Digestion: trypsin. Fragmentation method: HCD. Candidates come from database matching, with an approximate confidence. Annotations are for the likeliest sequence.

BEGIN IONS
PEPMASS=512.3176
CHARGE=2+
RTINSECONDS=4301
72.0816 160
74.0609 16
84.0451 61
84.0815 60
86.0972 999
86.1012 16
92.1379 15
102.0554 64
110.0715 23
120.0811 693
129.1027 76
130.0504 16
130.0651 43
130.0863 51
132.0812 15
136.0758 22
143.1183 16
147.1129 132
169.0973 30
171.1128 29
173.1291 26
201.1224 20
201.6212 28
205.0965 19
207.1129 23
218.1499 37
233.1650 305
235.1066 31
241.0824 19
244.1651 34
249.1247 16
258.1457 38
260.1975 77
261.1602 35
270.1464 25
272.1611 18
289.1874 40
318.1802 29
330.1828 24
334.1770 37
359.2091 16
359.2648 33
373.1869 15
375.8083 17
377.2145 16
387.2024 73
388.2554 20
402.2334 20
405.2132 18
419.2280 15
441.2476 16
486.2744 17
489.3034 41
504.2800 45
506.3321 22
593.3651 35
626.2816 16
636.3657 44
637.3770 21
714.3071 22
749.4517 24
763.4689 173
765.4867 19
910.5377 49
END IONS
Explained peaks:
m/z 147.1129: y1 +K
m/z 260.1975: y2 +I
m/z 359.2648: y3 +V
m/z 506.3321: y4 +F
m/z 593.3651: y5 +S
m/z 763.4689: y7 +GL
m/z 910.5377: y8 +F
m/z 261.1602: b2 +LF
m/z 318.1802: b3 +G
m/z 129.1027: y1-H2O
m/z 130.0863: y1-NH3
m/z 489.3034: y4-NH3
m/z 233.1650: a2
m/z 143.1183: internal GL-CO
m/z 171.1128: internal GL
m/z 173.1291: internal LS-CO
m/z 201.1224: internal LS
m/z 205.0965: internal FG
m/z 207.1129: internal SF-CO
m/z 235.1066: internal SF
m/z 258.1457: internal GLS
m/z 334.1770: internal SFV
m/z 405.2132: internal FGLS
m/z 72.0816: imm V
m/z 84.0815: imm K-NH3
m/z 86.0972: imm L/I
m/z 120.0811: imm F
Putative peptide: LFGLSFVIK
How sure: 99%
Theoretical neutral mass: 1022.6165 Da
Intensity explained: 77%
Backbone bonds with an ion: 8 of 8
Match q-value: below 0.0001
Observed mass: 1022.621 Da
Residues the ladder does not order: none